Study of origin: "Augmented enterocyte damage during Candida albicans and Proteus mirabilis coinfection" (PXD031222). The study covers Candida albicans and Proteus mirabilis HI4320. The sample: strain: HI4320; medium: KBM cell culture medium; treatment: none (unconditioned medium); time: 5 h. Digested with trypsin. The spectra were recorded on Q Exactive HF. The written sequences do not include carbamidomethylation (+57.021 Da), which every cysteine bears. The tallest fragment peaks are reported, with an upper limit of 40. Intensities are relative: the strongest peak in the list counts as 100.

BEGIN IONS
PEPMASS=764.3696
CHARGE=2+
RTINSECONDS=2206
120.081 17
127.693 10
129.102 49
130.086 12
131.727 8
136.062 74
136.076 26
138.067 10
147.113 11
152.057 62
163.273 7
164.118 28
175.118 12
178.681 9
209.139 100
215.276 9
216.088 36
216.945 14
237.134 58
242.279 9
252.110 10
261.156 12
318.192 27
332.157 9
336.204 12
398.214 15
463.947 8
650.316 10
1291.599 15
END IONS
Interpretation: HVVNFFQEEHNK
Match confidence: strong
Modifications: none; Elemental formula: C69H98N20O20; Intensity explained: 50%; Observed mass: 1526.725 Da
Explained peaks: immonium F (120.081), y1-H2O (129.102), y1-NH3 (130.086), y1 (147.113), a2 (209.139), b2 (237.134), int HN (252.110), y2 (261.156), b3-H2O (318.192), b3 (336.204), y3 (398.214), y10 (1291.599)